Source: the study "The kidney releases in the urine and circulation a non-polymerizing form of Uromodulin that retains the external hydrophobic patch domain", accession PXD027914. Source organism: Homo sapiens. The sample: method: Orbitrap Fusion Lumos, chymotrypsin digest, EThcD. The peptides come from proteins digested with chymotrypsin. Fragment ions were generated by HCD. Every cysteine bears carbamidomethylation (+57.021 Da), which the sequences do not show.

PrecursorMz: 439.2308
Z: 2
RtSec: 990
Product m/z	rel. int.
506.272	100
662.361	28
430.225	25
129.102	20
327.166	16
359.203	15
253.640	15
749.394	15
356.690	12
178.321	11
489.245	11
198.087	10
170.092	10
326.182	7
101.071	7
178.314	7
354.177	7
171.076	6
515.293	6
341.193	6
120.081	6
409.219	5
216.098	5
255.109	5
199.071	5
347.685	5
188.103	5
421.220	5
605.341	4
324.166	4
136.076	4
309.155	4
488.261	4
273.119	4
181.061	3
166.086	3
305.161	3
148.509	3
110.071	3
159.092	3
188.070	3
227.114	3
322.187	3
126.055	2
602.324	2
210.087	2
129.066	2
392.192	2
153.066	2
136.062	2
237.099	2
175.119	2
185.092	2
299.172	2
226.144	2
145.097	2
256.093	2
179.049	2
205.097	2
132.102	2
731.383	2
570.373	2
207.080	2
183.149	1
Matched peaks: y1+ +F 166.086, y2+ +R 322.187, y3+ +S 409.219, y4+ +P 506.272, y4++ 253.640, y5+ +V 605.341, y6+ +G 662.361, y7+ +S 749.394, b2+ +QS 216.098, b3+ +G 273.119, b7++ 356.690, y2-NH3+ 305.161, y3-NH3+ 392.192, y4-H2O+ 488.261, y4-NH3+ 489.245, y7-H2O+ 731.383, b2-H2O+ 198.087, b2-NH3+ 199.071, b3-H2O+ 255.109, b3-NH3+ 256.093, b4-H2O+ 354.177, b7-H2O++ 347.685, a1+ 101.071, a2+ 188.103, precursor-H2O++ 430.225, internal-PS 185.092, internal-PSR 341.193, F immonium 120.081
Best candidate: QSGVPSRF
Est. probability: 0.99
PTMs: none
Molecular formula: C38H60N12O12
Theoretical neutral mass: 876.4454 Da
Intensity explained: 65%
Bond coverage: 7 of 7